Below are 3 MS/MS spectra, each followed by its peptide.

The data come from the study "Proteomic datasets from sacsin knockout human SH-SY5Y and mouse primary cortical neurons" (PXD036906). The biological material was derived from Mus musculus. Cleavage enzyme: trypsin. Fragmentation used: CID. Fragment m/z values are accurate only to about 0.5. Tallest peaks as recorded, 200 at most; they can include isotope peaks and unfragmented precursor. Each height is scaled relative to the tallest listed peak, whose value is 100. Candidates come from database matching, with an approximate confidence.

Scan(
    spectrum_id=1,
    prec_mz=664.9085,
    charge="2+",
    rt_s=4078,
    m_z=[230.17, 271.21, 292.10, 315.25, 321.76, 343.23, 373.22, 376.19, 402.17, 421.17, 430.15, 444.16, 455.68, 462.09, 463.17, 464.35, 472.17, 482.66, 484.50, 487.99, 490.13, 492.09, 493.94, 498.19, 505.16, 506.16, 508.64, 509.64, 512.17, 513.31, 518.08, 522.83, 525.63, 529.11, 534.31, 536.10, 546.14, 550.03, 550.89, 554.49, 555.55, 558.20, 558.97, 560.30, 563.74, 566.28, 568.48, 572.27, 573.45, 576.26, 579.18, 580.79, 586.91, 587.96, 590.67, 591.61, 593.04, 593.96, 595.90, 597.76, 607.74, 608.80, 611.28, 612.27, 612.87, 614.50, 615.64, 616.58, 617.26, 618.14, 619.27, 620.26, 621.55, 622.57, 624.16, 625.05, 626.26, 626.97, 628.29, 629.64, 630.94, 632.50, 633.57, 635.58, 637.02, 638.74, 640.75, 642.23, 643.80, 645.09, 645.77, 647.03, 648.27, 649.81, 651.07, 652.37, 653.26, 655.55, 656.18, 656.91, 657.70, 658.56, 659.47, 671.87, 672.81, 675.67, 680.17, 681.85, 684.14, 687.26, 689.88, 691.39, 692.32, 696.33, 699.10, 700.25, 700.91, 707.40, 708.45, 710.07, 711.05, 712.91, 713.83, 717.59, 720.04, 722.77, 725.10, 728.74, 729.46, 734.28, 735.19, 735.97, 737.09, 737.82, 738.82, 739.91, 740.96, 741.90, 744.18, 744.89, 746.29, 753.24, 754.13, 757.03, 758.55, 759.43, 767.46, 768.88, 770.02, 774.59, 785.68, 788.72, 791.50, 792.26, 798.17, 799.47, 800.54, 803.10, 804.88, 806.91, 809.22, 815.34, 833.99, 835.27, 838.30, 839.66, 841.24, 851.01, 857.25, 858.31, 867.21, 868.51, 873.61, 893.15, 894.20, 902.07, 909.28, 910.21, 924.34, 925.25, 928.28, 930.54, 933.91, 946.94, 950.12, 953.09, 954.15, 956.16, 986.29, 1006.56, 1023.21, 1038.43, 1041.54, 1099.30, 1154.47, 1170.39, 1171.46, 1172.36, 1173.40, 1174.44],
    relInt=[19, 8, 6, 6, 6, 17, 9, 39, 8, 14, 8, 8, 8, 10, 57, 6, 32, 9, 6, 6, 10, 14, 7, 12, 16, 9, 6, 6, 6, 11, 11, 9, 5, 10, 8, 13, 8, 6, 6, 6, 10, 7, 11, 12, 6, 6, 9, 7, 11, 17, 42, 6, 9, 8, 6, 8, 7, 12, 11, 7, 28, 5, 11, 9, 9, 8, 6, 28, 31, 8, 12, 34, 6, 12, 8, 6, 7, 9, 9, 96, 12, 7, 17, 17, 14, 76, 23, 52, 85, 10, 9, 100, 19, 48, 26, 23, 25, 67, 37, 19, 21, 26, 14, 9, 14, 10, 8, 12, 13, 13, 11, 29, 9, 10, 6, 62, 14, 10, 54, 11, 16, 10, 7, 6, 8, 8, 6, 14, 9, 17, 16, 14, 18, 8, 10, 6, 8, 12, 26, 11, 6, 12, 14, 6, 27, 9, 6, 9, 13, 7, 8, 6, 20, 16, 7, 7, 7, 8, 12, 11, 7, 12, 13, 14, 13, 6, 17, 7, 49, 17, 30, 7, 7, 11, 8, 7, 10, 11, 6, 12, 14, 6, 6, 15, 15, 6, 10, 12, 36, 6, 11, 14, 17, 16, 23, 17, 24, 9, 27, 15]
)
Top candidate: [TMT6plex]-LEGIQASILR, probability 0.90
Molecular formula: C56[13C]4H106N15[15N]O17
Matched intensity: 13%
Bonds covered: 8 of 9
Matched peaks:
| m/z | ion |
|---|---|
| 487.99 | y4 |
| 687.26 | y6 |
| 857.25 | y8 |
| 986.29 | y9 |
| 343.23 | b1 |
| 472.17 | b2 |
| 529.11 | b3 |
| 642.23 | b4 |
| 841.24 | b6 |
| 928.28 | b7 |
| 1041.54 | b8 |
| 1154.47 | b9 |
| 624.16 | b4-18 |
| 444.16 | a2 |
| 655.55 | precursor-18^2 |
| 858.31 | y8 M+1 |

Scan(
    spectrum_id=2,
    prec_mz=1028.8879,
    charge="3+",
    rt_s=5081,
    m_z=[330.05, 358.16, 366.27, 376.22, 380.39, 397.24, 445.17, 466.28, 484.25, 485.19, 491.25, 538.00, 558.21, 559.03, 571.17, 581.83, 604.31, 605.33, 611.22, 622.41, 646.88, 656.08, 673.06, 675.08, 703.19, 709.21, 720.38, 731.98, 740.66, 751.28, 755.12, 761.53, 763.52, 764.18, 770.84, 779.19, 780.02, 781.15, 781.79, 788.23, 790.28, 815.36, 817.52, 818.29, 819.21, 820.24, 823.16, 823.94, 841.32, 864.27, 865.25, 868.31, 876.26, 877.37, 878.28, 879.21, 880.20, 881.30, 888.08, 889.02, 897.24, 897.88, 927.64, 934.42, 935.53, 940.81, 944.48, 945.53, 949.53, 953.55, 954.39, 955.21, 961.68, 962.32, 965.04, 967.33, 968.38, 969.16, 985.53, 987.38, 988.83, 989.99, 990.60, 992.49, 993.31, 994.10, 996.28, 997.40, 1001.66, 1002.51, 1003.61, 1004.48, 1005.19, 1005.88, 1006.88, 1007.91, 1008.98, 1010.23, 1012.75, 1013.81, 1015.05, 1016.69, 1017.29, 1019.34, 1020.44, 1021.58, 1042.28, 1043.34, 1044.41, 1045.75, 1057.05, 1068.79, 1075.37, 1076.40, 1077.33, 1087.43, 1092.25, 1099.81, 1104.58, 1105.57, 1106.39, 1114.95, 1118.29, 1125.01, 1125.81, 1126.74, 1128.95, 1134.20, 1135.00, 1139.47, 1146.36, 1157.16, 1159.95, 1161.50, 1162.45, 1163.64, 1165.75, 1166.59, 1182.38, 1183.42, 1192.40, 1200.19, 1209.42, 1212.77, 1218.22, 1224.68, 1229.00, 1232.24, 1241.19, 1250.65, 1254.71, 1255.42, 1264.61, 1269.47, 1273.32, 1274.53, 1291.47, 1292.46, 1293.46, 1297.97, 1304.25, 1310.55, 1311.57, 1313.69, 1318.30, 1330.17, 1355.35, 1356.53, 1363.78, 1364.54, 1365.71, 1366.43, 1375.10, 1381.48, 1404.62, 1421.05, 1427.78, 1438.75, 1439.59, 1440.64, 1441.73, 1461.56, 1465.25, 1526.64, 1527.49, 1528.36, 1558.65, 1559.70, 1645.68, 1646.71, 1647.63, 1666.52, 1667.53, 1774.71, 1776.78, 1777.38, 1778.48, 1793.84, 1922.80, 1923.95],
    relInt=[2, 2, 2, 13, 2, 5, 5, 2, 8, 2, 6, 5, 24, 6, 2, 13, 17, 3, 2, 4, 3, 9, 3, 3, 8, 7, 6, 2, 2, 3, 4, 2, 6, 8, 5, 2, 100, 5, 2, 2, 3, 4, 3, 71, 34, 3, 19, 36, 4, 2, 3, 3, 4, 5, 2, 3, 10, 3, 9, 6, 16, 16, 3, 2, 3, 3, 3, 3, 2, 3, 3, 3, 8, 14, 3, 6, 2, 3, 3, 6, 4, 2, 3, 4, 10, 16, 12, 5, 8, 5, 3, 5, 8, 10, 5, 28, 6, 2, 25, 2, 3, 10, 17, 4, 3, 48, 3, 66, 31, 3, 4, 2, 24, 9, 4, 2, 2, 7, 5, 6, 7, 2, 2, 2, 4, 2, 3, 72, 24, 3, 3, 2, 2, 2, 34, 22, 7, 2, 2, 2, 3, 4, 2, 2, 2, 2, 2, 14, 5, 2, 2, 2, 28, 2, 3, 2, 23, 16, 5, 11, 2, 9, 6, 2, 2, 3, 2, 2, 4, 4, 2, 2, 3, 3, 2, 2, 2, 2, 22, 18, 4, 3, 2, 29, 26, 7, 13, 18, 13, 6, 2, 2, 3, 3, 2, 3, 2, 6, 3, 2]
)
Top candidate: [TMT6plex]-QSLPYPQPGLESPGIESPTSSVLDK[TMT6plex], probability 0.99
Molecular formula: C132[13C]8H224N30[15N]2O45
Matched intensity: 59%
Bonds covered: 18 of 24
Matched peaks:
| m/z | ion |
|---|---|
| 376.22 | y1 |
| 604.31 | y3 |
| 790.28 | y5 |
| 877.37 | y6 |
| 1075.37 | y8 |
| 1162.45 | y9 |
| 581.83 | y9^2 |
| 1291.47 | y10 |
| 1404.62 | y11 |
| 1461.56 | y12 |
| 1558.65 | y13 |
| 780.02 | y13^2 |
| 1645.68 | y14 |
| 823.94 | y14^2 |
| 1774.71 | y15 |
| 888.08 | y15^2 |
| 944.48 | y16^2 |
| 1021.58 | y18^2 |
| 1134.20 | y20^2 |
| 1264.61 | y22^2 |
| 445.17 | b2 |
| 558.21 | b3 |
| 818.29 | b5 |
| 1043.34 | b7 |
| 1310.55 | b10 |
| 1439.59 | b11 |
| 1526.64 | b12 |
| 764.18 | b12^2 |
| 1793.84 | b15 |
| 897.88 | b15^2 |
| 1922.80 | b16 |
| 962.32 | b16^2 |
| 1005.88 | b17^2 |
| 1297.97 | b23^2 |
| 996.28 | b17-18^2 |
| 1232.24 | b22-18^2 |
| 559.03 | b3 M+1 |
| 605.33 | y3 M+1 |
| 819.21 | b5 M+1 |
| 878.28 | y6 M+1 |
| 1044.41 | b7 M+1 |
| 1076.40 | y8 M+1 |
| 1163.64 | y9 M+1 |
| 1292.46 | y10 M+1 |
| 1440.64 | b11 M+1 |
| 1527.49 | b12 M+1 |
| 1646.71 | y14 M+1 |
| 1923.95 | b16 M+1 |

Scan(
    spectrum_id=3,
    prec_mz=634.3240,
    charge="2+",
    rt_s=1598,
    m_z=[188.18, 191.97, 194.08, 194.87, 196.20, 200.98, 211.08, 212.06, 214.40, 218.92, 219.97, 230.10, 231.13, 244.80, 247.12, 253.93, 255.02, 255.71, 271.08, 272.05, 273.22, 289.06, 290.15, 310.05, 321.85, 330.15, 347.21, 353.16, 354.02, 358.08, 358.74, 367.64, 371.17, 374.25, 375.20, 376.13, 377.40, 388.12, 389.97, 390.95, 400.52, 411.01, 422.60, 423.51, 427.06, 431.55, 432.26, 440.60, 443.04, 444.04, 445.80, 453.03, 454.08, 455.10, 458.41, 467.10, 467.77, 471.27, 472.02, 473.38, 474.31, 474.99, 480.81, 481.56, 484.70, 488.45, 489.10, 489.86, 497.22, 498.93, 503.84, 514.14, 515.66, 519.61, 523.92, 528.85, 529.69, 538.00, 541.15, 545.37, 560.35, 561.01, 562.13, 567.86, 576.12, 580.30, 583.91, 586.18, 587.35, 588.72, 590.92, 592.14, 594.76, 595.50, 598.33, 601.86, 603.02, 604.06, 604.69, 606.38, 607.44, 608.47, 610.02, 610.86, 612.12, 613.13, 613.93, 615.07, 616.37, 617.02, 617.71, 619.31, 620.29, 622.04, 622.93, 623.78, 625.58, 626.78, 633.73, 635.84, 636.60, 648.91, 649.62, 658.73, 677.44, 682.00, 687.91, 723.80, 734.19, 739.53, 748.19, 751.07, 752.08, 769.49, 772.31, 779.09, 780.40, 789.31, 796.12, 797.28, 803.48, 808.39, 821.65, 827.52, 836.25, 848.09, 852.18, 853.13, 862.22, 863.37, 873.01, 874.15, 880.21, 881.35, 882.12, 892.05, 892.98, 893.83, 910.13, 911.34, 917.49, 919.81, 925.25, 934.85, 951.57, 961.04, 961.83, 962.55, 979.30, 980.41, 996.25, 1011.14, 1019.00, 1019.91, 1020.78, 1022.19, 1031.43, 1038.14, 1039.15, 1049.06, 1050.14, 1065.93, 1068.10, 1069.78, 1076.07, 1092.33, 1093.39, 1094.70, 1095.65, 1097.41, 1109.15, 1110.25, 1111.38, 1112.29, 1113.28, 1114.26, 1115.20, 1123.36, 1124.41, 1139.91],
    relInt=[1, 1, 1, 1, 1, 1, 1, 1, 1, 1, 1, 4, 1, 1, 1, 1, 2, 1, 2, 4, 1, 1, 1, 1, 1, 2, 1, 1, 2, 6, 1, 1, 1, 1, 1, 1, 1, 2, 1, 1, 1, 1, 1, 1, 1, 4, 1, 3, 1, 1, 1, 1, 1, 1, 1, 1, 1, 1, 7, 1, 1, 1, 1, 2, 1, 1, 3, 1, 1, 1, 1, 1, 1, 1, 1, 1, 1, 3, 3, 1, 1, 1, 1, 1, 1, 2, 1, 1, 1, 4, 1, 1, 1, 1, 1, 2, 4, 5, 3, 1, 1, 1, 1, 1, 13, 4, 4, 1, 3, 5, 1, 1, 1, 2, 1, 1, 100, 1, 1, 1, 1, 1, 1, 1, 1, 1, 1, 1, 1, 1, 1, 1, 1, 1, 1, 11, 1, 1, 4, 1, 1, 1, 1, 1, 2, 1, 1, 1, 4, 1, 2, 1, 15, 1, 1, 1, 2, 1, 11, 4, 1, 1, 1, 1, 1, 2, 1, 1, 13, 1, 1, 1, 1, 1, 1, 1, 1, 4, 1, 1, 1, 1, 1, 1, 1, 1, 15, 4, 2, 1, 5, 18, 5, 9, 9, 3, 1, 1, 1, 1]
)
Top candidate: [TMT6plex]-QNC[Carbamidomethyl]FTVNR, probability 0.98
Molecular formula: C50[13C]4H87N16[15N]O16S
Matched intensity: 22%
Bonds covered: 6 of 7
Matched peaks:
| m/z | ion |
|---|---|
| 388.12 | y3 |
| 489.10 | y4 |
| 796.12 | y6 |
| 910.13 | y7 |
| 358.08 | b1 |
| 779.09 | b4 |
| 880.21 | b5 |
| 979.30 | b6 |
| 1093.39 | b7 |
| 272.05 | y2-17 |
| 862.22 | b5-18 |
| 604.06 | a3 |
| 797.28 | y6 M+1 |
| 863.37 | b5-18 M+1 |
| 881.35 | b5 M+1 |
| 980.41 | b6 M+1 |